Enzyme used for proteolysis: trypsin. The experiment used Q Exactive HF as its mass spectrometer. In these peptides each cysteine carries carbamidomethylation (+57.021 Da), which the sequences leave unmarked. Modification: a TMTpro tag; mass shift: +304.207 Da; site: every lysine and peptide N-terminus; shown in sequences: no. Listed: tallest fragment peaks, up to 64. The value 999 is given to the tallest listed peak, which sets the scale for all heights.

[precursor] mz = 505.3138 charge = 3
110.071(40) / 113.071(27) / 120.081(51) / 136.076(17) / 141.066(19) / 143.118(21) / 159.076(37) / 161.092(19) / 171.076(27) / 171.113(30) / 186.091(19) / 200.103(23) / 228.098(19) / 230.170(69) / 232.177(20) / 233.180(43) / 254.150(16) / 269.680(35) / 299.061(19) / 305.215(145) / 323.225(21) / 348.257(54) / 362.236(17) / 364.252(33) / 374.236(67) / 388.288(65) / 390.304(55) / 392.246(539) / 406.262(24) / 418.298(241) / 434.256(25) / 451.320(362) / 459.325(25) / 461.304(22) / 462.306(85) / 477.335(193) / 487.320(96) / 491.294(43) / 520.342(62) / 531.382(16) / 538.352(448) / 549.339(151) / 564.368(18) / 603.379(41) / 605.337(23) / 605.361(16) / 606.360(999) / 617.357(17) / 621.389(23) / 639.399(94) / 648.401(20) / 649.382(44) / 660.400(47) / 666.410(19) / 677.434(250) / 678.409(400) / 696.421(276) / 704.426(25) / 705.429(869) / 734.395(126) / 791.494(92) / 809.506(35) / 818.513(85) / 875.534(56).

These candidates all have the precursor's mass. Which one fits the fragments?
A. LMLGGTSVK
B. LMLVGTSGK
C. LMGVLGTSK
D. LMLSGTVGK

Answer: C

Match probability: 99%
Annotation: 141.066: internal-GT-H2O, 143.118: internal-LG-CO, 159.076: internal-GT, 171.113: internal-LG, 269.680: y2++, 305.215: intact tag, 390.304: a1+, 418.298: b1+, 451.320: y1+, 520.342: y2-H2O+, 538.352: y2+, 549.339: b2+, 606.360: b3+, 621.389: y3-H2O+, 639.399: y3+, 677.434: a4+, 678.409: y4-H2O+, 696.421: y4+, 705.429: b4+, 791.494: y5-H2O+, 809.506: y5+, 818.513: b5+, 875.534: b6+